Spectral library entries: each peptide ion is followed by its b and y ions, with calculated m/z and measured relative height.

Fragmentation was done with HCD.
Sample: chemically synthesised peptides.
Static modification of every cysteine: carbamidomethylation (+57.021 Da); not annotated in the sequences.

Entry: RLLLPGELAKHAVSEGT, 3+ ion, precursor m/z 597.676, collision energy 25
• 120.066,173 (y1)
• 177.087,187 (y2)
• 306.130,57 (y3)
• 383.277,41 (b3)
• 390.242,73 (b7^2)
• 393.162,152 (y4)
• 414.714,25 (y8^2)
• 446.784,44 (b8^2)
• 450.233,35 (y9^2)
• 482.303,34 (b9^2)
• 492.230,37 (y5)
• 496.361,274 (b4)
• 506.775,121 (y10^2)
• 563.267,19 (y6)
• 614.880,48 (b11^2)
• 648.333,60 (y13^2)
• 650.398,259 (b12^2)
• 699.933,1000 (b13^2)
• 743.449,318 (b14^2)
• 779.477,296 (b7)
• 807.970,498 (b15^2)
• 828.421,57 (y8)
• 836.481,315 (b16^2)
• 892.561,56 (b8)
• 899.458,76 (y9)
• 963.599,58 (b9)
• 1012.542,26 (y10)
• 1091.693,31 (b10)

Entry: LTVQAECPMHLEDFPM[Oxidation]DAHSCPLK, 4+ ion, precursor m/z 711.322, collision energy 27
• 147.113,172 (y1)
• 215.139,725 (b2)
• 357.250,110 (y3)
• 371.189,62 (y6^2)
• 406.708,112 (y7^2)
• 442.266,64 (b4)
• 464.221,33 (y8^2)
• 513.303,71 (b5)
• 517.280,55 (y4)
• 537.739,36 (y9^2)
• 586.265,464 (y10^2)
• 604.312,114 (y5)
• 604.940,95 (y15^3)
• 659.800,286 (y11^2)
• 680.971,261 (y17^3)
• 717.313,53 (y12^2)
• 734.314,303 (y18^3)
• 741.371,107 (y6)
• 777.328,397 (y19^3)
• 781.834,82 (y13^2)
• 801.008,1000 (y20^3)
• 812.408,73 (y7)
• 843.694,520 (y21^3)
• 876.716,386 (y22^3)
• 906.906,63 (y15^2)
• 910.399,115 (y23^3)
• 927.435,77 (y8)
• 1020.952,186 (y17^2)
• 1100.968,102 (y18^2)
• 1165.489,117 (y19^2)
• 1171.523,87 (y10)
• 1201.008,101 (y20^2)

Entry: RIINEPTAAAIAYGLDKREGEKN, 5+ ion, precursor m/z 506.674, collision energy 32
• 133.061,168 (y1)
• 249.163,17 (b4^2)
• 261.156,93 (y2)
• 270.192,272 (b2)
• 287.491,36 (y7^3)
• 313.685,57 (b5^2)
• 366.685,15 (y6^2)
• 382.535,73 (y10^3)
• 383.277,349 (b3)
• 412.735,31 (b7^2)
• 430.733,355 (y7^2)
• 436.890,183 (y11^3)
• 447.220,34 (y4)
• 448.253,20 (b8^2)
• 460.569,68 (y12^3)
• 483.772,28 (b9^2)
• 488.246,172 (y8^2)
• 497.319,1000 (b4)
• 498.263,48 (y13^3)
• 519.291,23 (b10^2)
• 521.942,72 (y14^3)
• 544.788,129 (y9^2)
• 545.621,31 (y15^3)
• 573.299,961 (y10^2)
• 626.362,911 (b5)
• 635.334,139 (y18^3)
• 654.831,822 (y11^2)
• 690.349,868 (y12^2)
• 732.363,80 (y6)
• 746.891,275 (y13^2)
• 782.410,373 (y14^2)
• 817.928,250 (y15^2)
• 853.447,184 (y16^2)
• 860.458,154 (y7)
• 903.971,99 (y17^2)
• 975.485,56 (y8)
• 1145.591,91 (y10)
• 1308.654,46 (y11)
• 1379.691,55 (y12)

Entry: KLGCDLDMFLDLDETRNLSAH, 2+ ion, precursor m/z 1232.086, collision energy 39
• 156.077,1000 (y1)
• 227.114,201 (y2)
• 242.186,98 (b2)
• 299.208,104 (b3)
• 314.146,195 (y3)
• 427.230,62 (y4)
• 459.238,133 (b4)
• 541.273,58 (y5)
• 574.265,335 (b5)
• 687.349,143 (b6)
• 697.374,72 (y6)
• 798.422,315 (y7)
• 802.376,281 (b7)
• 927.464,447 (y8)
• 1042.491,181 (y9)
• 1080.485,71 (b9)
• 1154.551,64 (b20^2)
• 1155.575,391 (y10)
• 1270.602,214 (y11)
• 1383.686,144 (y12)

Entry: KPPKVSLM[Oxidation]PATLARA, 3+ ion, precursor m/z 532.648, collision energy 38
• 226.155,167 (b2)
• 246.156,39 (y2)
• 317.193,55 (y3)
• 323.208,74 (b3)
• 350.211,102 (y7^2)
• 430.277,92 (y4)
• 449.265,30 (b8^2)
• 531.325,403 (y5)
• 573.321,16 (y11^2)
• 602.362,173 (y6)
• 637.368,55 (y12^2)
• 685.895,103 (y13^2)
• 699.415,1000 (y7)
• 734.421,83 (y14^2)
• 750.487,31 (b7)
• 846.450,40 (y8)
• 1046.566,44 (y10)
• 1145.635,28 (y11)

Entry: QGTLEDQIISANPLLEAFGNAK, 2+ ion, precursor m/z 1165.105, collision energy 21
• 389.214,115 (y4)
• 536.283,98 (y5)
• 607.320,155 (y6)
• 736.362,140 (y7)
• 885.431,141 (b8)
• 998.515,168 (b9)
• 1059.583,247 (y10)
• 1156.584,1000 (b11)
• 1173.626,252 (y11)
• 1244.663,137 (y12)
• 1270.627,99 (b12)
• 1331.695,417 (y13)
• 1444.779,204 (y14)
• 1557.864,91 (y15)

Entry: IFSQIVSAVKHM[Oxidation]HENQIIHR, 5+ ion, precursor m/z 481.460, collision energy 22
• 175.119,23 (y1)
• 261.160,127 (b2)
• 312.178,39 (y2)
• 348.192,12 (b3)
• 425.262,64 (y3)
• 455.249,50 (y7^2)
• 476.250,187 (b4)
• 519.940,48 (y12^3)
• 523.778,23 (y8^2)
• 543.619,71 (y13^3)
• 572.630,1000 (y14^3)
• 589.334,155 (b5)
• 605.653,304 (y15^3)
• 622.649,40 (b16^3)
• 643.348,259 (y16^3)
• 686.034,36 (y17^3)
• 715.044,23 (y18^3)

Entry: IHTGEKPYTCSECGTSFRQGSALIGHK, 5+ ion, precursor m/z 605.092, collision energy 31
• 147.113,96 (y1)
• 227.642,73 (y4^2)
• 251.150,835 (b2)
• 284.172,143 (y2)
• 319.703,34 (y6^2)
• 341.193,449 (y3)
• 352.198,117 (b3)
• 434.242,33 (y12^3)
• 454.277,570 (y4)
• 463.740,37 (b8^2)
• 467.925,33 (y13^3)
• 514.264,76 (b9^2)
• 533.809,39 (y10^2)
• 538.262,113 (b5)
• 540.275,117 (y15^3)
• 567.361,235 (y5)
• 574.580,20 (b15^3)
• 583.290,103 (y16^3)
• 594.279,260 (b10^2)
• 607.344,246 (y11^2)
• 637.795,260 (b11^2)
• 638.398,77 (y6)
• 650.860,960 (y12^2)
• 666.357,91 (b6)
• 699.326,32 (y19^3)
• 701.383,409 (y13^2)
• 702.317,278 (b12^2)
• 729.894,1000 (y14^2)
• 766.341,75 (b20^3)
• 782.332,48 (b13^2)
• 795.351,68 (b21^3)
• 809.910,577 (y15^2)
• 874.431,68 (y16^2)
• 917.947,45 (y17^2)
• 926.473,46 (b8)

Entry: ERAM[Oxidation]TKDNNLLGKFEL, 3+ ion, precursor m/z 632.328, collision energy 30
• 132.102,651 (y1)
• 261.145,128 (y2)
• 286.151,154 (b2)
• 357.188,54 (b3)
• 408.213,141 (y3)
• 424.700,268 (b7^2)
• 481.722,250 (b8^2)
• 504.223,228 (b4)
• 538.743,305 (b9^2)
• 593.329,898 (y5)
• 595.285,453 (b10^2)
• 651.827,354 (b11^2)
• 680.338,250 (b12^2)
• 706.413,1000 (y6)
• 733.366,141 (b6)
• 744.385,532 (b13^2)
• 817.920,276 (b14^2)
• 819.497,228 (y7)
• 848.393,115 (b7)
• 882.441,201 (b15^2)
• 933.540,84 (y8)

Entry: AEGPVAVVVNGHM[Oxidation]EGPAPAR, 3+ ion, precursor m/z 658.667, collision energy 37
• 172.108,36 (y3^2)
• 175.119,272 (y1)
• 201.087,544 (b2)
• 258.108,215 (b3)
• 343.209,583 (y3)
• 355.161,27 (b4)
• 414.246,52 (y4)
• 454.230,91 (b5)
• 491.232,292 (y9^2)
• 511.299,338 (y5)
• 519.743,188 (y10^2)
• 525.267,74 (b6)
• 568.320,1000 (y6)
• 576.764,381 (y11^2)
• 624.335,29 (b7)
• 626.299,463 (y12^2)
• 675.833,489 (y13^2)
• 697.363,612 (y7)
• 725.367,221 (y14^2)
• 760.886,277 (y15^2)
• 810.420,62 (y16^2)
• 844.398,332 (y8)
• 981.457,95 (y9)
• 1038.479,199 (y10)
• 1152.521,368 (y11)
• 1251.590,244 (y12)
• 1350.658,105 (y13)
• 1449.727,19 (y14)
• 1520.764,20 (y15)

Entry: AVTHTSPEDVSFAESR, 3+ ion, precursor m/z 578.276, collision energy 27
• 171.113,55 (b2)
• 175.119,27 (y1)
• 231.619,6 (y4^2)
• 262.151,133 (y2)
• 305.153,92 (y5^2)
• 347.680,16 (b7^2)
• 348.669,56 (y6^2)
• 391.194,180 (y3)
• 398.203,40 (y7^2)
• 409.219,25 (b4)
• 412.201,39 (b8^2)
• 455.717,9 (y8^2)
• 462.231,612 (y4)
• 469.714,312 (b9^2)
• 510.267,71 (b5)
• 519.249,75 (b10^2)
• 520.238,17 (y9^2)
• 562.765,107 (b11^2)
• 568.765,18 (y10^2)
• 597.299,178 (b6)
• 609.299,566 (y5)
• 636.299,9 (b12^2)
• 694.352,7 (b7)
• 696.331,1000 (y6)
• 731.334,4 (y13^2)
• 781.858,10 (y14^2)
• 795.400,75 (y7)
• 823.394,95 (b8)
• 831.392,6 (y15^2)
• 910.427,78 (y8)
• 938.421,611 (b9)
• 1037.490,108 (b10)
• 1124.522,55 (b11)

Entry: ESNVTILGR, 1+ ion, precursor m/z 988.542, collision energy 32
• 175.119,830 (y1)
• 331.125,453 (b3)
• 430.193,345 (b4)
• 531.241,583 (b5)
• 859.500,1000 (y8)

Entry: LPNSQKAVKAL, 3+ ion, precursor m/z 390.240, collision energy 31
• 132.102,456 (y1)
• 203.139,430 (y2)
• 331.234,592 (y3)
• 422.766,119 (y8^2)
• 430.302,226 (y4)
• 479.788,326 (y9^2)
• 501.340,343 (y5)
• 519.309,129 (b10^2)
• 528.314,1000 (y10^2)
• 629.434,192 (y6)
• 844.525,349 (y8)
• 958.568,216 (y9)